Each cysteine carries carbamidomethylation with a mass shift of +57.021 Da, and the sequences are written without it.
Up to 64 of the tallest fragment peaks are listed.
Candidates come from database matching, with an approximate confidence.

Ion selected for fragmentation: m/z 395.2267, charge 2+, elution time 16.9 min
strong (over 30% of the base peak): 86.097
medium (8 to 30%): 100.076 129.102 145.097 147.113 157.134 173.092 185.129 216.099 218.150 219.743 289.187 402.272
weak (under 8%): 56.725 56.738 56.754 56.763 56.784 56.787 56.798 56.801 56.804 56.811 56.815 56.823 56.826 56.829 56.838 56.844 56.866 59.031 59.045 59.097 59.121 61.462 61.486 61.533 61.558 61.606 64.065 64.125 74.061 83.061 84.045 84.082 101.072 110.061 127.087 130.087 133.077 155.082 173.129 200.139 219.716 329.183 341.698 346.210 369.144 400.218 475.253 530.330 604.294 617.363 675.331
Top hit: ATSQIAAK - 99%
PTMs: none
Chemical formula: C33H60N10O12
Monoisotopic mass: 788.4392 Da
Intensity explained: 66%
Cleavages seen: 6 of 7
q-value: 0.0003
Protein: Malate dehydrogenase (Mdh1, Q8MQS7)
Position in protein: 163-170
Measured neutral mass: 788.439 Da
Order taken from the database: A1-T2
Identified fragments: y1 147.113 | y2 218.150 | y3 289.187 | y4 402.272 | y5 530.330 | y6 617.363 | b2 173.092 | y1-H2O 129.102 | y1-NH3 130.087 | y2-H2O 200.139 | b2-H2O 155.082 | a2 145.097 | internal IA-CO 157.134 | internal IA 185.129 | internal SQ 216.099 | internal SQI 329.183 | internal SQIA 400.218 | imm(T) 74.061 | imm(Q-NH3) 84.045 | imm(K-NH3) 84.082 | imm(L/I) 86.097 | imm(Q) 101.072

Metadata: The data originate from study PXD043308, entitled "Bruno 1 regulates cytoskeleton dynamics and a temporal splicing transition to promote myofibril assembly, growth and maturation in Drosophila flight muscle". Organism of origin: Drosophila melanogaster. Conditions of this sample: material: flight muscle. enzyme=trypsin. Instrument used: Q Exactive HF. Fragmentation used: HCD.